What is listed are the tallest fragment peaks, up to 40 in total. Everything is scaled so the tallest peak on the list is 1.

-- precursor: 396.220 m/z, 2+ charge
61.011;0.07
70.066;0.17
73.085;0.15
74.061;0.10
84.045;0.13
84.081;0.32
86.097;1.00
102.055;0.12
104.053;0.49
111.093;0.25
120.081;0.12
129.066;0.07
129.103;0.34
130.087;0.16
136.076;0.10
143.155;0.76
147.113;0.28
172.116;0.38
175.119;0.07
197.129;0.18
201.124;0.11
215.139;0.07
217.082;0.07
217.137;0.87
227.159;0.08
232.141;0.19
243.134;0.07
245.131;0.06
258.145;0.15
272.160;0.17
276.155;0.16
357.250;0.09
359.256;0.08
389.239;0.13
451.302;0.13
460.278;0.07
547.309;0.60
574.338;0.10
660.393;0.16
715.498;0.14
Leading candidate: MISALEK [99%]
Elemental formula: C34H62N8O11S
Matched intensity: 63%
Bond coverage: 6 of 6
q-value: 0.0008
Order not fixed by the main ion series: none
Peak annotations:
61.011;0.07 (unassigned)
70.066;0.17 (unassigned)
73.085;0.15 (unassigned)
74.061;0.10 (unassigned)
84.045;0.13 (Imm-E-H2O)
84.081;0.32 (Imm-K-NH3)
86.097;1.00 (Imm-L/I)
102.055;0.12 (Imm-E)
104.053;0.49 (Imm-M)
111.093;0.25 (unassigned)
120.081;0.12 (unassigned)
129.066;0.07 (unassigned)
129.103;0.34 (y1-H2O)
130.087;0.16 (y1-NH3)
136.076;0.10 (unassigned)
143.155;0.76 (unassigned)
147.113;0.28 (y1)
172.116;0.38 (unassigned)
175.119;0.07 (unassigned)
197.129;0.18 (unassigned)
201.124;0.11 (int(IS))
215.139;0.07 (int(LE-CO))
217.082;0.07 (unassigned)
217.137;0.87 (a2)
227.159;0.08 (unassigned)
232.141;0.19 (unassigned)
243.134;0.07 (int(LE))
245.131;0.06 (b2)
258.145;0.15 (y2-H2O)
272.160;0.17 (int(ISA))
276.155;0.16 (y2)
357.250;0.09 (unassigned)
359.256;0.08 (unassigned)
389.239;0.13 (y3)
451.302;0.13 (unassigned)
460.278;0.07 (y4)
547.309;0.60 (y5)
574.338;0.10 (unassigned)
660.393;0.16 (y6)
715.498;0.14 (unassigned)

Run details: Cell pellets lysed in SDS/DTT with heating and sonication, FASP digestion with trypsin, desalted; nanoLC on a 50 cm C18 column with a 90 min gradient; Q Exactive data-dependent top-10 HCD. Recorded for this sample: organism: Treponema phagedenis; material: cell pellet. Proteolytic enzyme: trypsin. The mass spectrometer used for acquisition was Q Exactive.